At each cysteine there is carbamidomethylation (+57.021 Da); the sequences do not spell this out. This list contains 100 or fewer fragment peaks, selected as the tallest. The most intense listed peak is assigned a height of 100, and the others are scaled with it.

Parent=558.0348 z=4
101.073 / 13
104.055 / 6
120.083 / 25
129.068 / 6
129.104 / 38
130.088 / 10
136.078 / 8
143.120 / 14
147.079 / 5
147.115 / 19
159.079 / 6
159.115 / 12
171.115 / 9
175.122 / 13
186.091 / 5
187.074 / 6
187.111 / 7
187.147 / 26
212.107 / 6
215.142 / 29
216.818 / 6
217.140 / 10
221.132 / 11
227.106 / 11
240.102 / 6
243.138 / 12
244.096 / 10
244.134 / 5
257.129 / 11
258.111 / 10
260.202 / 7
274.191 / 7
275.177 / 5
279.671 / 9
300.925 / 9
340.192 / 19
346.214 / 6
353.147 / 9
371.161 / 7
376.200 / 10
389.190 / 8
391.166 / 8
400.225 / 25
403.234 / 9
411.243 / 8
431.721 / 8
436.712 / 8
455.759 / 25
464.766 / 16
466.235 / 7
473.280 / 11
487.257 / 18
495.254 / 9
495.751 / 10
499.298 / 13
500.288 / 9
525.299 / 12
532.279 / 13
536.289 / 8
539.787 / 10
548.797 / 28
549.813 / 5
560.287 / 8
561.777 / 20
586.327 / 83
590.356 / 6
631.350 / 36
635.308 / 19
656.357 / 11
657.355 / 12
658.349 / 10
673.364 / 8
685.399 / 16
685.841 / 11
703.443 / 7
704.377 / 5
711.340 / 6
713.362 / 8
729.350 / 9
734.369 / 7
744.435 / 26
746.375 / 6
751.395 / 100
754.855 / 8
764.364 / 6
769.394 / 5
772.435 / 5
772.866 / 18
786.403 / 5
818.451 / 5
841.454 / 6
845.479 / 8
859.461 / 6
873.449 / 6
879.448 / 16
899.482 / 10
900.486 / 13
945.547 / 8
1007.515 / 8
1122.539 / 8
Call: SVKGDVVSSTFDQQPENHVR [high, 99%]
Mods: none
Bonds covered: 15 of 19
From protein: Transcription termination factor Rho (rho, A0AAW9JQD7)
Neutral mass: 2228.110 Da
Stretches of unproven order: S1-V2, K3-D5, P15-E16
Matched peaks: 175.122 -> y1, 274.191 -> y2, 411.243 -> y3, 525.299 -> y4, 751.395 -> y6, 376.200 -> y6²⁺, 879.448 -> y7, 1007.515 -> y8, 1122.539 -> y9, 561.777 -> y9²⁺, 635.308 -> y10²⁺, 685.841 -> y11²⁺, 729.350 -> y12²⁺, 772.866 -> y13²⁺, 187.111 -> b2, 487.257 -> b5, 244.134 -> b5²⁺, 586.327 -> b6, 685.399 -> b7, 772.435 -> b8, 859.461 -> b9, 734.369 -> y6-NH3, 431.721 -> y7-NH3²⁺, 495.254 -> y8-H2O²⁺, 495.751 -> y8-NH3²⁺, 764.364 -> y13-NH3²⁺, 841.454 -> b9-H2O, 159.115 -> a2, 744.435 -> a8, 391.166 -> internal-FDQ, 400.225 -> internal-VKGD, 101.073 -> Q immonium, 120.083 -> F immonium

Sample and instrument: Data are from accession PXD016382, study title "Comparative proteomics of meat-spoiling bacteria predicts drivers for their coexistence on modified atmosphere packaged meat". Cleaved with trypsin. Mass spectrometer Q Exactive HF-X, fragmentation HCD.